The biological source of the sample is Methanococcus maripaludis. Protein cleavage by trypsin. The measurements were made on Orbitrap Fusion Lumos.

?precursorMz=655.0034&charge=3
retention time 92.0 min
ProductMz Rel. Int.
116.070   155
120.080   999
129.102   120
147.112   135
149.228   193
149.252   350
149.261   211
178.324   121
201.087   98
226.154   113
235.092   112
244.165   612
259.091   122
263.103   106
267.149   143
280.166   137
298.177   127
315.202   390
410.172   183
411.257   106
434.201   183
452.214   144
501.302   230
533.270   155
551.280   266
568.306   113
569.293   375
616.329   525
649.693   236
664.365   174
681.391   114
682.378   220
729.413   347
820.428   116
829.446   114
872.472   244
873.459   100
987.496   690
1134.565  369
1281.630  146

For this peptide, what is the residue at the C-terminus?
Residue: lysine (K).

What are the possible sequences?
  Q(deam)AAPTVIFFDEIDSIAPK (fairly confident, 95%)

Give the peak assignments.
- imm. F, 120.080
- y1-H2O, 129.102
- y1, 147.112
- b2, 201.087
- y2-H2O, 226.154
- y2, 244.165
- int. FD, 263.103
- y3-NH3, 298.177
- y3, 315.202
- int. FFD, 410.172
- y4-NH3, 411.257
- b5-H2O, 452.214
- b6-H2O, 551.280
- b6, 569.293
- b7-H2O, 664.365
- b7, 682.378
- b8, 829.446
- y8, 872.472
- y16-NH3^2, 873.459
- y9, 987.496
- y10, 1134.565
- y11, 1281.630

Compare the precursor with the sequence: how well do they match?
By calculation the m/z is 655.0068, which means an error of -5.2 ppm.